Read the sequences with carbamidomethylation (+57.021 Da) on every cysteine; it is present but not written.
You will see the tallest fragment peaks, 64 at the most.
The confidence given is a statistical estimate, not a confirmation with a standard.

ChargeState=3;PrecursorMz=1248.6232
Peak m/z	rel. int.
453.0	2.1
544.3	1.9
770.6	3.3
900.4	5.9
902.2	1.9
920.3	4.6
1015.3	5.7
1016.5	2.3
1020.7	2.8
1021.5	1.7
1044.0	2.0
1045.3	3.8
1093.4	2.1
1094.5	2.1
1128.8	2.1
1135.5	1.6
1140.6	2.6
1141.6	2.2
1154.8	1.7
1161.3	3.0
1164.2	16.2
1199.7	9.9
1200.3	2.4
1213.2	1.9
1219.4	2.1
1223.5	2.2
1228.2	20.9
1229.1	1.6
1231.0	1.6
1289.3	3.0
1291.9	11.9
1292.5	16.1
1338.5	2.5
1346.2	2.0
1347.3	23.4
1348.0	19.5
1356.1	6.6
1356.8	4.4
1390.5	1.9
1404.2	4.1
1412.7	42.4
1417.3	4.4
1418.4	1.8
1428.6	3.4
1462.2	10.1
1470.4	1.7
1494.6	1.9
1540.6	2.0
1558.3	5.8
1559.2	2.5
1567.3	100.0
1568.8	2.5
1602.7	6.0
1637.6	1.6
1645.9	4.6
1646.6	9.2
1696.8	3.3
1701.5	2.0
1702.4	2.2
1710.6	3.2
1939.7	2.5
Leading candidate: CYESAPLVIQGAGAGNDTTAAGVLADILDLQDLFHK (99%)
Monoisotopic mass: 3742.8512 Da
Precursor mass error: -0.9 ppm
Cleavages seen: 12 of 35
Neutral mass: 3742.848 Da
Order not shown by the fragments: C1-Y2, P6-L7, I9-Q10, G11-A12, G15-A21, G22-D29, L30-K36
Explained peaks: 900.4: y7 | 1696.8: y15 | 1164.2: y22²⁺ | 1199.7: y23²⁺ | 1228.2: y24²⁺ | 1292.5: y26²⁺ | 1412.7: y28²⁺ | 1462.2: y29²⁺ | 1567.3: y31²⁺ | 1045.3: y31³⁺ | 1602.7: y32²⁺ | 1646.6: y33²⁺ | 1710.6: y34²⁺ | 453.0: b3 | 920.3: b8 | 1161.3: b10 | 1289.3: b12 | 1223.5: y10-H2O | 1338.5: y11-H2O | 1347.3: y27-H2O²⁺ | 1348.0: y27-NH3²⁺ | 1558.3: y31-H2O²⁺ | 1200.3: b11-H2O | 1044.0: b22-H2O²⁺ | 1093.4: b23-H2O²⁺

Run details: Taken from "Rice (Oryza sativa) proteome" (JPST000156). The sample was prepared from Oryza sativa. Conditions of this sample: material: undifferentiated cultured cells; extract: tryptic digest. The peptides result from digestion with trypsin. Analysis was carried out on LTQ Orbitrap. Fragment masses are of low resolution, good to about 0.5 m/z.